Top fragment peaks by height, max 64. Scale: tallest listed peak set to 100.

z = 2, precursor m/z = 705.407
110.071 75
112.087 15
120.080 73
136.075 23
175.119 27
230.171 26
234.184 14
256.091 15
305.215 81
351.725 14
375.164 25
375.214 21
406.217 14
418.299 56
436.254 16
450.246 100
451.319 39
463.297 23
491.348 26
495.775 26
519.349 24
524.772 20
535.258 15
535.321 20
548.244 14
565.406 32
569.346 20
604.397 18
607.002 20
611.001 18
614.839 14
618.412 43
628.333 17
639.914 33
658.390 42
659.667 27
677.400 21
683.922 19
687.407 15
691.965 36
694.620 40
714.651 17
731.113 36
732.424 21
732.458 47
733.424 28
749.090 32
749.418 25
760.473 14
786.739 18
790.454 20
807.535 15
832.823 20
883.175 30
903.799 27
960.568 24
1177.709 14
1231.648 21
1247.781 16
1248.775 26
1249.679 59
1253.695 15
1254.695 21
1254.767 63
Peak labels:
450.25 y3
305.22 tag ion
120.08 immonium F
418.30 b1
732.46 b4
618.41 b3
175.12 y1
491.35 a2
960.57 b6
519.35 b2
112.09 immonium R-NH3
548.24 y4-NH3
What it could be:
  (+304.21)-LTVNLDFQR - 98%
Formula: C57[13C]7H105N15[15N]2O18; Explained intensity: 29%; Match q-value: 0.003; Protein: Acid ceramidase (ASAH1, Q13510); Taxon: Homo sapiens; Precursor neutral mass: 1408.799 Da; Stretches of unproven order: L5-D6, F7-Q8

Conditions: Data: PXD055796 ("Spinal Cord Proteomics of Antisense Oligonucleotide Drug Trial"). The sample material stems from Homo sapiens. Experimental condition: run type: fraction series; material: spinal cord tissue; extract: high-pH reversed-phase peptide fraction; fraction: 06. Proteolytic enzyme: trypsin. Acquired on Orbitrap Astral with HCD.